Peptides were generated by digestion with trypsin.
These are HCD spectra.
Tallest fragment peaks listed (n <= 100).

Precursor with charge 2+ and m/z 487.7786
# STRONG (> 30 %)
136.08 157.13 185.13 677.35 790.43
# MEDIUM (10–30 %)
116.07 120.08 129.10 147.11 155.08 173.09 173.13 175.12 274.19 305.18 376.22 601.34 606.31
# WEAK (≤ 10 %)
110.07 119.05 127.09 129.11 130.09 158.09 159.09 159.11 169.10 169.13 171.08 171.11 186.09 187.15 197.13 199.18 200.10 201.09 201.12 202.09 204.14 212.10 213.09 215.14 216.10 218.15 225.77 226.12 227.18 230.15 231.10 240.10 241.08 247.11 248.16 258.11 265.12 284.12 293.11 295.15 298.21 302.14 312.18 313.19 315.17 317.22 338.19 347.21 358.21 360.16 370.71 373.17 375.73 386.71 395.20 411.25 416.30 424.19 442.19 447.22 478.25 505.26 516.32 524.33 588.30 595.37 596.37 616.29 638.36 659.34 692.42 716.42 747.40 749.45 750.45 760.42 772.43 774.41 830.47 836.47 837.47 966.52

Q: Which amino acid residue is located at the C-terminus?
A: Lysine [K].

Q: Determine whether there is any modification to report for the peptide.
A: No modification to report.

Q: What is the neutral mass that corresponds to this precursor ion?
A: 973.543 Da, from (m/z − 1.00728) × 2.

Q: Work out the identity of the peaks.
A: y1 +K at 147.11 | y2 +T at 248.16 | y3 +G at 305.18 | y4 +A at 376.22 | y5 +E at 505.26 | y6 +T at 606.31 | y7 +A at 677.35 | y8 +L at 790.43 | b2 +AL at 185.13 | b3 +L at 298.21 | y1-H2O at 129.10 | y1-NH3 at 130.09 | y2-H2O at 230.15 | y4-H2O at 358.21 | y6-H2O at 588.30 | y7-H2O at 659.34 | y8-H2O at 772.43 | y8-H2O²⁺ at 386.71 | a2 at 157.13 | internal-AT-H2O at 155.08 | internal-AT at 173.09 | internal-LL-CO at 199.18 | internal-TE-H2O at 213.09 | internal-LL at 227.18 | internal-TE at 231.10 | internal-EAG-H2O at 240.10 | internal-EAG at 258.11 | internal-ATE-H2O at 284.12 | internal-ATE at 302.14 | internal-ATEA at 373.17

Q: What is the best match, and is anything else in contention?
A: ALLATEAGTK
Chance of being right: 0.99
Likely also present: AEYEESGPAIVHR [z=3] - y1 at 175.12 | b2 at 201.09 | y2 at 312.18 | y3 at 411.25 | y4 at 524.33 | y5 at 595.37 | y6 at 692.42 | y8 at 836.47